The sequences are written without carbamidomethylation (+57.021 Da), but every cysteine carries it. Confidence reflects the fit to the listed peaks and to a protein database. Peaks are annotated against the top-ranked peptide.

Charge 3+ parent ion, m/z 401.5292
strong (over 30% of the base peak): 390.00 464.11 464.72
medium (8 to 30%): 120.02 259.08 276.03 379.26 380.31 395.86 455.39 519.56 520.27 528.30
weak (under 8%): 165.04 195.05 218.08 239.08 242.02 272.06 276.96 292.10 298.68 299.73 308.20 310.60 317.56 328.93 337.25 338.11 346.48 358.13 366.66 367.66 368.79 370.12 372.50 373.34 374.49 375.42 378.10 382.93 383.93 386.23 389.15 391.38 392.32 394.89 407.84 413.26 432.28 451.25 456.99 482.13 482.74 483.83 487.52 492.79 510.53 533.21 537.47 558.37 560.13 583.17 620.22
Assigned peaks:
120.02	immonium F
259.08	b(2)-NH3
276.03	b(2)
310.60	y(5)++
379.26	y(6)++
386.23	y(3)
389.15	b(3)
395.86	parent-H2O+++
407.84	y(7)++
455.39	y(8)-H2O++
464.11	y(8)++
528.30	y(9)++
533.21	y(4)
620.22	y(5)
Proposed sequence: FQLGHSM(ox)NPR
Certainty: high
Share of listed intensity explained: 50% | Neutral mass: 1201.566 Da | Cleavage: one end was not made by the enzyme

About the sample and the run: Run on Orbitrap Fusion ETD, fragmented with CID. Fragment tolerance: 0.5 m/z. Material: synthetic peptides.